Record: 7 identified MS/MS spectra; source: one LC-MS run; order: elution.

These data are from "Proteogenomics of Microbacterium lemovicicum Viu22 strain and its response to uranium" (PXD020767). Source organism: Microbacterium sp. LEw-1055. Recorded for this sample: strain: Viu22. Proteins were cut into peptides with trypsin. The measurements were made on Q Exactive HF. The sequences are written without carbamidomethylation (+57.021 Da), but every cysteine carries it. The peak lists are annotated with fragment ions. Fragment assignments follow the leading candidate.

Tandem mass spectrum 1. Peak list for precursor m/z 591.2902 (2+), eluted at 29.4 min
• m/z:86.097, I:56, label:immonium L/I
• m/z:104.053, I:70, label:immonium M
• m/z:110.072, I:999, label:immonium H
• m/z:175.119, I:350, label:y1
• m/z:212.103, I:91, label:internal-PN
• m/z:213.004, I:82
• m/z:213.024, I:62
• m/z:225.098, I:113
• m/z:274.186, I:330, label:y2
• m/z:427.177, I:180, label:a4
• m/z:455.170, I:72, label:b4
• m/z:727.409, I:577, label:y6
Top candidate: MADHPNIEVR
Estimated confidence: 90%
Chemical formula: C49H80N16O16S; Residues whose order the peaks leave open: M1-H4, P5-E8

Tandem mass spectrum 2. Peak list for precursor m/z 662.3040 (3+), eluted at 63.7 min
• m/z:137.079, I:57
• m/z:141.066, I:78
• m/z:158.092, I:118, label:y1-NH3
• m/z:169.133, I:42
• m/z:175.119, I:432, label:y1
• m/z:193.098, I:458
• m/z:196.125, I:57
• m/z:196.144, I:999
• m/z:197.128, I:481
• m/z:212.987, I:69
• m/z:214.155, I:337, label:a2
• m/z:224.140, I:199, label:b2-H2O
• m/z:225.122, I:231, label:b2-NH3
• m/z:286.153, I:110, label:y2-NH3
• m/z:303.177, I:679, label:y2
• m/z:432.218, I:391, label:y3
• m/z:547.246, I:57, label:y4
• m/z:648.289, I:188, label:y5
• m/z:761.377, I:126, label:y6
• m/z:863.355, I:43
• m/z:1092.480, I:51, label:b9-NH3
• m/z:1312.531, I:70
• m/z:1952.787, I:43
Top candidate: QLGYDNFDRDLTDEQR
Estimated confidence: 90%
Chemical formula: C83H125N25O32; Residues whose order the peaks leave open: Q1-D10

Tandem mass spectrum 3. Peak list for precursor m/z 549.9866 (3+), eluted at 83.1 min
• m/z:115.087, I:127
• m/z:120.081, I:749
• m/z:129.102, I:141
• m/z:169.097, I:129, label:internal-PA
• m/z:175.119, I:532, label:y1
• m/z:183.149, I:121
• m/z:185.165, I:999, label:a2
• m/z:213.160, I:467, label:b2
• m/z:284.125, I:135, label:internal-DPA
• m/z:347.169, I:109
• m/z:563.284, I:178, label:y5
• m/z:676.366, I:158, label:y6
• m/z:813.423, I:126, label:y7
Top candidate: LVLIDPAIHLTATDR
Estimated confidence: 90%
Chemical formula: C74H126N20O22; Residues whose order the peaks leave open: L1-V2, L3-I8, T11-D14

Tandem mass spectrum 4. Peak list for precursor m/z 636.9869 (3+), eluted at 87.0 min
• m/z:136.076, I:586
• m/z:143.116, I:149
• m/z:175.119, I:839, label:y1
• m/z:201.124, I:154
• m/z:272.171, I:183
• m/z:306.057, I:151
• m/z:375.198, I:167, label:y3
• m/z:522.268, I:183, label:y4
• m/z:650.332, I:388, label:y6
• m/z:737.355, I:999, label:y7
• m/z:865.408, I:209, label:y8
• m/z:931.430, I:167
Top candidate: ESMKGVLADIQSGAFAER
Estimated confidence: 90%
Chemical formula: C81H133N23O28S; Residues whose order the peaks leave open: E1-I10, G13-A14, A16-E17

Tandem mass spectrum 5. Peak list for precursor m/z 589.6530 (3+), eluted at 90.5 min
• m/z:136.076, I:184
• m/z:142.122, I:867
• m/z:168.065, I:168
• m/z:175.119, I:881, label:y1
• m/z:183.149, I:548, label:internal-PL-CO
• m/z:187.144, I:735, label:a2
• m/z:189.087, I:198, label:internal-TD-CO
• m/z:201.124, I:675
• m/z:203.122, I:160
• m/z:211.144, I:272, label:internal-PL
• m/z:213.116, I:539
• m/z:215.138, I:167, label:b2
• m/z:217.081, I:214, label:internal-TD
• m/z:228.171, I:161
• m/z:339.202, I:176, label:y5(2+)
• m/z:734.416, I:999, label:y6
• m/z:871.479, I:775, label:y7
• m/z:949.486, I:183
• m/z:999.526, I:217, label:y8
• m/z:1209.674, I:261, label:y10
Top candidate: ITDLDPLQHGLIFER
Estimated confidence: 99%
Chemical formula: C80H127N21O24; Residues whose order the peaks leave open: I1-T2, D3-D5, P6-L7, L11-E14

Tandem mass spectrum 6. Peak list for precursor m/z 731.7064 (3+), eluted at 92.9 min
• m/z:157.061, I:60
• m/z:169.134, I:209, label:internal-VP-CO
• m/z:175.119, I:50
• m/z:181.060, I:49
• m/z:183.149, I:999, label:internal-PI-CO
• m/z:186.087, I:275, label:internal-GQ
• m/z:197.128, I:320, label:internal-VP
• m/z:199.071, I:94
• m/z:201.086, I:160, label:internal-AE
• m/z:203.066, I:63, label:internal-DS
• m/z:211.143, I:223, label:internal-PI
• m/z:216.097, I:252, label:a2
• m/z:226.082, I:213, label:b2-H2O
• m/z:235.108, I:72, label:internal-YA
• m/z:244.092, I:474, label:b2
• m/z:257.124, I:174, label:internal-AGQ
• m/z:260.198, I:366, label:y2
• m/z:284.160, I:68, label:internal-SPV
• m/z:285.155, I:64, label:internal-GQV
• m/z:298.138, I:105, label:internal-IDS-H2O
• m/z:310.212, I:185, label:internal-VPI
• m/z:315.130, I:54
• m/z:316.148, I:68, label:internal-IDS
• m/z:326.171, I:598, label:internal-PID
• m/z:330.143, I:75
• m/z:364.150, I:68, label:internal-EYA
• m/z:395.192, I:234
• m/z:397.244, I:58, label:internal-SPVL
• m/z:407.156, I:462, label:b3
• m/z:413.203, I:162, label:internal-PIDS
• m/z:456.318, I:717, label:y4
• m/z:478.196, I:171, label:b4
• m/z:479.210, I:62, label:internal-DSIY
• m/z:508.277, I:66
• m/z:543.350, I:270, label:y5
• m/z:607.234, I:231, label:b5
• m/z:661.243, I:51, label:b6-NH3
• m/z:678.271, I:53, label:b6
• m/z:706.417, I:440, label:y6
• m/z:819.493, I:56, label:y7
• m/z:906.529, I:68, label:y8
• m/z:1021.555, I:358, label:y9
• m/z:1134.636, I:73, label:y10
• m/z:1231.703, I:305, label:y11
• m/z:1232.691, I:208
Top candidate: NEYAEAGQVPIDSIYSPVLK
Estimated confidence: 99%
Chemical formula: C99H153N23O33; Residues whose order the peaks leave open: N1-E2, G7-V9, P17-V18, L19-K20

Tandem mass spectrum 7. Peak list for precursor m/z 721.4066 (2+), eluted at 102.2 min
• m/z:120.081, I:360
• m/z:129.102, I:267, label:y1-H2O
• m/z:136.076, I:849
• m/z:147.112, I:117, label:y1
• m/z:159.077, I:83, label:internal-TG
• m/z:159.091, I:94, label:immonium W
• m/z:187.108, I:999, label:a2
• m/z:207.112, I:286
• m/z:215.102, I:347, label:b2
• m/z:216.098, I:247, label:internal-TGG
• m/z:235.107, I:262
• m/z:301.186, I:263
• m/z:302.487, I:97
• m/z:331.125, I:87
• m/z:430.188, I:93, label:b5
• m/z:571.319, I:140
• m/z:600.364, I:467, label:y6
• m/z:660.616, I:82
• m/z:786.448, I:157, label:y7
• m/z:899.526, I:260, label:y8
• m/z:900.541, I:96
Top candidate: DVTGGIIWGPSVLK
Estimated confidence: 90%
Chemical formula: C67H108N16O19; Residues whose order the peaks leave open: D1-V2, T3-G5, G9-L13